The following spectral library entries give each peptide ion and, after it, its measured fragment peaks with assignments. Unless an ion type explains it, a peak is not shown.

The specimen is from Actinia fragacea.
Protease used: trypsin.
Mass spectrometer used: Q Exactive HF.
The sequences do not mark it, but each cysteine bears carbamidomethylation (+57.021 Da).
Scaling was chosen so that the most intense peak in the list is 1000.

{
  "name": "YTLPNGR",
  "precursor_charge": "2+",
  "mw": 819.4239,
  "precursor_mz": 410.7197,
  "peakList": [[136.075, 694, "imm Y"], [175.119, 73, "y_1"], [212.102, 35, "PN internal"], [222.121, 110, "y_4++"], [237.123, 299, "a_2"], [247.107, 320, "b_2-H2O"], [265.118, 136, "b_2"], [329.156, 42, "y_3-NH3"], [346.182, 62, "y_3"], [425.224, 33, "y_4-H2O"], [426.208, 109, "y_4-NH3"], [443.235, 1000, "y_4"], [556.318, 444, "y_5"], [657.365, 285, "y_6"]]
}
Estimated confidence: 0.99

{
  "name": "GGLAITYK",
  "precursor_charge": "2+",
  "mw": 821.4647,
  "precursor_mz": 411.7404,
  "peakList": [[115.050, 117, "b_2"], [129.102, 440, "y_1-H2O"], [130.086, 240, "y_1-NH3"], [136.075, 545, "imm Y"], [143.118, 194, "GL-CO internal"], [147.113, 559, "y_1"], [157.133, 179, "LA-CO internal"], [171.113, 104, "GL internal"], [185.128, 160, "LA internal"], [197.128, 89, "IT-H2O internal"], [200.139, 200, "a_3"], [215.139, 81, "IT internal"], [228.134, 368, "b_3"], [268.165, 115, "AIT-H2O internal"], [271.175, 93, "a_4"], [286.176, 136, "AIT internal"], [299.170, 108, "b_4"], [310.175, 441, "y_2"], [524.307, 435, "y_4"], [595.343, 1000, "y_5"]]
}
Estimated confidence: 0.98